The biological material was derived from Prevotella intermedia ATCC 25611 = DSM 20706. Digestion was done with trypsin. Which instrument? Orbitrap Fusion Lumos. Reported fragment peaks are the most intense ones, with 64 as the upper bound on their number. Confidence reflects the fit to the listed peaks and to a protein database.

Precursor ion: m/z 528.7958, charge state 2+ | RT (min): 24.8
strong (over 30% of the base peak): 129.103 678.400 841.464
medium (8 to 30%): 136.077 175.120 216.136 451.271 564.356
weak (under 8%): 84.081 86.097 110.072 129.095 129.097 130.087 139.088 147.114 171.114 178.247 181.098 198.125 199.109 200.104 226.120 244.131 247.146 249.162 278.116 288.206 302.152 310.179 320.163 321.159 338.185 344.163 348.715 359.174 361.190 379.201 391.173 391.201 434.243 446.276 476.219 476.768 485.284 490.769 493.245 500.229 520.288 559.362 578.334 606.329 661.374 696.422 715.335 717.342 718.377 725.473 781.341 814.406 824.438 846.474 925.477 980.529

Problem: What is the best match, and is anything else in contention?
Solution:
1) SKYNIIYR, 0.99

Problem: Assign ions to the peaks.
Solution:
  175.120 y1 +R
  338.185 y2 +Y
  451.271 y3 +I
  564.356 y4 +I
  678.400 y5 +N
  841.464 y6 +Y
  485.284 y7++ +K
  216.136 b2 +SK
  379.201 b3 +Y
  493.245 b4 +N
  606.329 b5 +I
  321.159 y2-NH3
  434.243 y3-NH3
  661.374 y5-NH3
  824.438 y6-NH3
  476.768 y7-NH3++
  198.125 b2-H2O
  199.109 b2-NH3
  361.190 b3-H2O
  476.219 b4-NH3
  578.334 a5
  520.288 parent-NH3++
  278.116 int. YN
  391.201 int. YNI
  84.081 K-NH3 immonium
  86.097 L/I immonium
  136.077 Y immonium

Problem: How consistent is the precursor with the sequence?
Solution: The mass error is +0.6 ppm, as the calculated m/z is 528.7955.

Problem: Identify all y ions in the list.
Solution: y1, y2, y3, y4, y5, y6 and y7.

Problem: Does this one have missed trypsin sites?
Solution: Yes, 1: after K2.